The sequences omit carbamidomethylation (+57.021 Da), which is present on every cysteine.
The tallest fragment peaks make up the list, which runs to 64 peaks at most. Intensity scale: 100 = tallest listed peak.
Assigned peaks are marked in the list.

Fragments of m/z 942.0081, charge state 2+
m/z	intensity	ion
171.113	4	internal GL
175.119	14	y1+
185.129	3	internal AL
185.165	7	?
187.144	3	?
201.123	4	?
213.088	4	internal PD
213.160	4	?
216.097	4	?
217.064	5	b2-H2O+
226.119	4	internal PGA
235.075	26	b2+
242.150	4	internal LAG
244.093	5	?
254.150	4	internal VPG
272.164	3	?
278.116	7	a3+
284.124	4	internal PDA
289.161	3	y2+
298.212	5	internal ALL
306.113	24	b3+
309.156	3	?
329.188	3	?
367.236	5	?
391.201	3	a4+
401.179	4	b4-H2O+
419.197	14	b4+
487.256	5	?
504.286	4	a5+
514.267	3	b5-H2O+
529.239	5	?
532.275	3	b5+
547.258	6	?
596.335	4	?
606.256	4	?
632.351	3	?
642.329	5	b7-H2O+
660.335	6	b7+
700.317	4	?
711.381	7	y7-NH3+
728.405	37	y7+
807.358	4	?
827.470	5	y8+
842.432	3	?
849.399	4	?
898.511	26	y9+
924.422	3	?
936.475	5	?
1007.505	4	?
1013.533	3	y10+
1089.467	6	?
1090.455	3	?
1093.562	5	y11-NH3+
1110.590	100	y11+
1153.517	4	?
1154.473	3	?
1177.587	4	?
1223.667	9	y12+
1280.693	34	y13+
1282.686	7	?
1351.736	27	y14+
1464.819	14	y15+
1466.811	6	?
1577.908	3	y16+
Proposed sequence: M[Oxidation]SALLAGLPDAVPGATINR 0.99
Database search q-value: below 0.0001 | Protein: Beta-ketoadipyl-CoA thiolase (Rmet_3669, Q1LH35) | Organism: Cupriavidus metallidurans | Precursor neutral mass: 1882.002 Da | Order not fixed by the main ion series: M1-S2, P13-I17

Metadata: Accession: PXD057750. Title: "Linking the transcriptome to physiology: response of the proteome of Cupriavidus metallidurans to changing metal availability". Sample organism: Cupriavidus metallidurans CH34. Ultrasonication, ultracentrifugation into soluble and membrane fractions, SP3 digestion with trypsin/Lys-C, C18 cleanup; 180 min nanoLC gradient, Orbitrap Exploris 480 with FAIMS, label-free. Conditions of this sample: medium: Tris-buffered mineral salt medium with sodium gluconate. The digesting enzyme was trypsin. The spectra come from Orbitrap Exploris 480, and fragmentation was by HCD.